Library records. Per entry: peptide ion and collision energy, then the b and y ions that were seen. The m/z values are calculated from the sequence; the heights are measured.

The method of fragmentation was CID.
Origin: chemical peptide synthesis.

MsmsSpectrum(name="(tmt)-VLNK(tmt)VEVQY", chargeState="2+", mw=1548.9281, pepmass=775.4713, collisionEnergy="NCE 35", m_z=[329.239, 442.323, 457.315, 506.850, 556.366, 571.371, 620.905, 684.934, 913.624, 994.577, 1012.692, 1108.620, 1141.734, 1221.704, 1240.803], I=[7.0, 4.0, 8.0, 11.0, 3.0, 32.0, 43.0, 100.0, 4.0, 3.0, 5.0, 6.0, 5.0, 8.0, 5.0], label=["b1", "b2", "b4²⁺", "b5²⁺", "b3", "b6²⁺", "b7²⁺", "b8²⁺", "b4", "y6", "b5", "y7", "b6", "y8", "b7"])

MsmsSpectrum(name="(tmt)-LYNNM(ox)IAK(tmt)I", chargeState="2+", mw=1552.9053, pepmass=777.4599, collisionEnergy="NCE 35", m_z=[343.254, 489.360, 506.318, 560.397, 606.336, 620.361, 673.481, 711.913, 734.403, 820.516, 881.439, 934.559, 994.523, 1048.602, 1065.560, 1211.666], I=[21.0, 18.0, 19.0, 27.0, 3.0, 13.0, 12.0, 100.0, 17.0, 5.0, 10.0, 9.0, 13.0, 15.0, 10.0, 26.0], label=["b1", "y2", "b2", "y3", "y8²⁺", "b3", "y4", "b8²⁺", "b4", "y5", "b5", "y6", "b6", "y7", "b7", "y8"])

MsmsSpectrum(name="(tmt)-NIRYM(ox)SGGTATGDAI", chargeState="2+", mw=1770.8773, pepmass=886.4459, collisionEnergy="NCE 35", m_z=[344.213, 375.187, 457.297, 476.235, 613.398, 648.832, 658.301, 699.356, 705.341, 727.867, 762.363, 776.462, 785.380, 820.899, 849.395, 923.497, 1067.551, 1225.620, 1296.657, 1315.595], I=[2.0, 1.0, 1.0, 1.0, 4.0, 4.0, 1.0, 4.0, 1.0, 2.0, 1.0, 5.0, 100.0, 15.0, 2.0, 2.0, 1.0, 1.0, 2.0, 1.0], label=["b1", "y4", "b2", "y5", "b3", "b10²⁺", "y13²⁺", "b11²⁺", "y8", "b12²⁺", "y9", "b4", "b13²⁺", "b14²⁺", "y10", "b5", "b7", "b9", "b10", "y13"])

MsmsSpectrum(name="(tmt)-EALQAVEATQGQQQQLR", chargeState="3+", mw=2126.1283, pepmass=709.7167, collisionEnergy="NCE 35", m_z=[288.203, 359.213, 400.722, 416.262, 429.233, 430.250, 493.262, 543.334, 544.320, 579.305, 643.826, 671.393, 672.379, 693.360, 728.879, 742.430, 792.908, 800.437, 841.498, 849.450, 857.459, 884.969, 970.541, 985.517, 1041.578, 1086.565, 1142.625, 1157.602, 1270.684, 1286.645, 1327.706, 1455.764, 1456.750], I=[18.8, 3.5, 3.5, 24.7, 2.4, 7.1, 5.9, 20.0, 56.5, 12.9, 10.6, 25.9, 44.7, 15.3, 5.9, 35.3, 50.6, 22.3, 65.9, 8.2, 100.0, 3.5, 34.1, 51.8, 21.2, 9.4, 10.6, 3.5, 8.2, 2.4, 2.4, 1.2, 1.2], label=["y2", "b1", "y6²⁺", "y3", "y7²⁺", "b2", "y8²⁺", "b3", "y4", "y10²⁺", "y11²⁺", "b4", "y5", "y12²⁺", "y13²⁺", "b5", "y14²⁺", "y6", "b6", "y15²⁺", "y7", "y16²⁺", "b7", "y8", "b8", "y9", "b9", "y10", "b10", "y11", "b11", "b12", "y13"])

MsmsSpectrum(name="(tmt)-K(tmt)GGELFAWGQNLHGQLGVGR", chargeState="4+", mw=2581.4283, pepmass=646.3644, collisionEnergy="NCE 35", m_z=[232.140, 251.161, 294.218, 315.190, 322.728, 331.209, 343.701, 351.239, 388.230, 412.230, 415.760, 468.772, 472.302, 474.585, 498.264, 501.314, 525.794, 545.837, 547.287, 581.355, 584.981, 587.428, 589.823, 618.334, 627.995, 629.373, 633.021, 652.028, 674.395, 686.394, 694.714, 701.471, 702.906, 711.373, 732.409, 746.892, 751.416, 766.935, 784.439, 803.446, 820.426, 823.453, 830.514, 876.968, 880.498, 936.537, 943.598, 949.028, 998.511, 1050.580, 1090.666, 1161.703, 1235.660], I=[2.0, 1.0, 2.0, 1.0, 2.0, 2.0, 2.0, 2.0, 11.0, 21.0, 16.0, 7.0, 24.0, 1.0, 1.0, 15.0, 5.0, 35.0, 4.0, 98.0, 2.0, 20.0, 4.0, 38.0, 5.0, 11.0, 8.0, 15.0, 41.0, 88.0, 9.0, 2.0, 20.0, 8.0, 19.0, 4.0, 18.0, 47.0, 6.0, 16.0, 11.0, 100.0, 2.0, 4.0, 48.0, 6.0, 2.0, 1.0, 1.0, 5.0, 3.0, 5.0, 1.0], label=["y2", "y5²⁺", "b1²⁺", "y6²⁺", "b2²⁺", "y3", "y7²⁺", "b3²⁺", "y4", "y8²⁺", "b4²⁺", "y9²⁺", "b5²⁺", "y13³⁺", "y14³⁺", "y5", "y10²⁺", "b6²⁺", "y15³⁺", "b7²⁺", "y16³⁺", "b1", "y11²⁺", "y12²⁺", "y17³⁺", "y6", "b13³⁺", "b14³⁺", "b8²⁺", "y7", "b15³⁺", "b3", "b9²⁺", "y13²⁺", "b16³⁺", "y14²⁺", "b17³⁺", "b10²⁺", "b18³⁺", "b19³⁺", "y15²⁺", "y8", "b4", "y16²⁺", "b12²⁺", "y9", "b5", "b13²⁺", "y19²⁺", "y10", "b6", "b7", "y12"])

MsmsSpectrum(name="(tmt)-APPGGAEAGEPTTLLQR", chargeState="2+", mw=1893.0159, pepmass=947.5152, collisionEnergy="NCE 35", m_z=[301.207, 797.415, 809.435, 828.494, 880.473, 1014.558, 1066.537, 1085.595, 1214.638, 1342.696, 1399.718, 1496.770, 1593.823, 1719.911], I=[4.0, 100.0, 3.0, 15.0, 1.0, 5.0, 8.0, 6.0, 2.0, 1.0, 3.0, 4.0, 16.0, 1.0], label=["b1", "y16²⁺", "b7", "y7", "b8", "y9", "b10", "y10", "y11", "y13", "y14", "y15", "y16", "b16"])

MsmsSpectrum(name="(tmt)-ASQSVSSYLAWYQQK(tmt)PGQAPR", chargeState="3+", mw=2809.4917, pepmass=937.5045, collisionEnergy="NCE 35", m_z=[272.172, 301.207, 313.174, 343.209, 388.239, 471.267, 491.803, 516.298, 528.289, 555.833, 603.330, 619.862, 625.342, 701.394, 702.398, 789.430, 794.433, 829.952, 876.462, 886.494, 968.026, 982.600, 1011.542, 1039.526, 1055.058, 1093.586, 1104.592, 1110.658, 1148.108, 1152.610, 1170.623, 1212.137, 1223.647, 1234.652, 1238.717, 1255.653, 1270.171, 1318.697, 1401.780, 1409.726, 1572.790, 1587.859, 1658.896, 1700.848, 1771.980, 1828.907], I=[2.2, 13.3, 4.4, 11.1, 11.1, 4.4, 17.8, 42.2, 31.1, 6.7, 28.9, 13.3, 100.0, 31.1, 24.5, 15.6, 35.6, 26.7, 37.8, 53.4, 26.7, 28.9, 8.9, 24.5, 28.9, 93.4, 17.8, 24.5, 11.1, 26.7, 8.9, 35.6, 44.5, 24.5, 31.1, 37.8, 4.4, 17.8, 33.3, 8.9, 4.4, 11.1, 6.7, 11.1, 4.4, 2.2], label=["y2", "b1", "y6²⁺", "y3", "b2", "y4", "y7²⁺", "b3", "y5", "y8²⁺", "b4", "y9²⁺", "y6", "y10²⁺", "b5", "b6", "y11²⁺", "y12²⁺", "b7", "y13²⁺", "y14²⁺", "y7", "y15²⁺", "b8", "y16²⁺", "b15²⁺", "y17²⁺", "y8", "y18²⁺", "b9", "b17²⁺", "y19²⁺", "b10", "b18²⁺", "y9", "y20²⁺", "b19²⁺", "b20²⁺", "y10", "b11", "b12", "y11", "y12", "b13", "y13", "b14"])

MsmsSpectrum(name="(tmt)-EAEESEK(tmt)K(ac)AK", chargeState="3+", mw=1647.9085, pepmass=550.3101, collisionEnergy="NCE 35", m_z=[218.150, 359.213, 373.260, 388.255, 430.250, 437.782, 481.298, 545.819, 559.292, 610.340, 631.337, 645.859, 688.335, 716.390, 745.513, 751.909, 775.367, 874.556, 904.410, 961.588], I=[6.0, 6.0, 27.0, 10.0, 7.0, 6.0, 37.0, 3.0, 14.0, 4.0, 61.0, 15.0, 24.0, 91.0, 18.0, 100.0, 5.0, 2.0, 7.0, 1.0], label=["y2", "b1", "y4²⁺", "y3", "b2", "y5²⁺", "y6²⁺", "y7²⁺", "b3", "y8²⁺", "b7²⁺", "y9²⁺", "b4", "b8²⁺", "y4", "b9²⁺", "b5", "y5", "b6", "y6"])

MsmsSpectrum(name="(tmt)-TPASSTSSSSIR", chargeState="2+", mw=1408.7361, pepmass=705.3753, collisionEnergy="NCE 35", m_z=[331.218, 375.235, 412.709, 456.225, 462.267, 499.308, 540.270, 549.299, 586.340, 636.331, 673.372, 737.379, 774.419, 824.411, 861.452, 911.443, 948.484, 982.480, 1035.516, 1079.533, 1122.548, 1235.632], I=[20.0, 1.0, 1.0, 2.0, 2.0, 7.0, 2.0, 3.0, 5.0, 4.0, 100.0, 3.0, 3.0, 4.0, 3.0, 12.0, 3.0, 3.0, 2.0, 67.0, 3.0, 6.0], label=["b1", "y3", "y8²⁺", "y9²⁺", "y4", "b3", "y11²⁺", "y5", "b4", "y6", "b5", "y7", "b6", "y8", "b7", "y9", "b8", "y10", "b9", "y11", "b10", "b11"])

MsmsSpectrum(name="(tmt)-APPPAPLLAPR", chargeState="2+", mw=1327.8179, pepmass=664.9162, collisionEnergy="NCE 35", m_z=[272.172, 301.207, 333.719, 343.209, 398.260, 417.763, 456.293, 466.290, 514.816, 666.430, 737.467, 834.520, 873.540, 931.572, 986.624, 1028.625, 1057.661], I=[1.0, 36.0, 4.0, 1.0, 3.0, 4.0, 3.0, 36.0, 44.0, 2.0, 2.0, 20.0, 2.0, 12.0, 2.0, 100.0, 3.0], label=["y2", "b1", "y6²⁺", "y3", "b2", "y8²⁺", "y4", "y9²⁺", "y10²⁺", "y6", "y7", "y8", "b7", "y9", "b8", "y10", "b9"])

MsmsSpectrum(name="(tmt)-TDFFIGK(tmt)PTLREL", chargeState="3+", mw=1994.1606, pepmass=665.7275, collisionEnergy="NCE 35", m_z=[331.218, 417.246, 446.245, 530.330, 543.348, 571.858, 593.313, 628.400, 631.377, 634.376, 701.935, 728.430, 733.426, 740.382, 775.469, 789.968, 832.982, 853.466, 910.487, 1142.709], I=[2.0, 1.0, 27.0, 2.0, 11.0, 10.0, 8.0, 100.0, 3.0, 46.0, 4.0, 12.0, 5.0, 8.0, 59.0, 4.0, 9.0, 5.0, 9.0, 3.0], label=["b1", "y3", "b2", "y4", "y7²⁺", "y8²⁺", "b3", "y9²⁺", "y5", "b7²⁺", "y10²⁺", "y6", "b9²⁺", "b4", "y11²⁺", "b10²⁺", "y12²⁺", "b5", "b6", "y8"])